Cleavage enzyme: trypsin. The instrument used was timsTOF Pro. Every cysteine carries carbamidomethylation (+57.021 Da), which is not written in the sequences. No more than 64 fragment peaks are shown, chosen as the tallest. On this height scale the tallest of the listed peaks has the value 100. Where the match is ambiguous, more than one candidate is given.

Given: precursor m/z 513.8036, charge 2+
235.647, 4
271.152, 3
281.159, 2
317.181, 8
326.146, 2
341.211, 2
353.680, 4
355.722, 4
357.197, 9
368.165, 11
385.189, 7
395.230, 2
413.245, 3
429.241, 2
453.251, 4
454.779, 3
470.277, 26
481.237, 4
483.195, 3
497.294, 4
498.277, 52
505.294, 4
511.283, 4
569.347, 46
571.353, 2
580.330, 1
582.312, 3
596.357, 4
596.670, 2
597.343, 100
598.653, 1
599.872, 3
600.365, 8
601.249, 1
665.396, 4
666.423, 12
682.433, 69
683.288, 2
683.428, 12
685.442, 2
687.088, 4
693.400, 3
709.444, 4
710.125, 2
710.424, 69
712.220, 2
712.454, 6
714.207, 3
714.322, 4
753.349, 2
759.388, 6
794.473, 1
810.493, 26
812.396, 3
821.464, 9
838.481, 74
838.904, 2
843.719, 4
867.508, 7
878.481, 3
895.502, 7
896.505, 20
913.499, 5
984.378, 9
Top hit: RGGNIVIQGL [confident, 99%]
Modified residues: none | Mass error: -5.4 ppm | Explained intensity: 76% | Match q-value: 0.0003
Peak labels: 317.181 (y3); 271.152 (b3); 385.189 (b4); 498.277 (b5); 597.343 (b6); 710.424 (b7); 355.722 (b7^2+); 838.481 (b8); 895.502 (b9); 413.245 (y4-NH3); 368.165 (b4-NH3); 580.330 (b6-NH3); 693.400 (b7-NH3); 821.464 (b8-NH3); 878.481 (b9-NH3); 357.197 (a4); 470.277 (a5); 569.347 (a6); 682.433 (a7); 810.493 (a8); 867.508 (a9); 505.294 (parent-NH3^2+)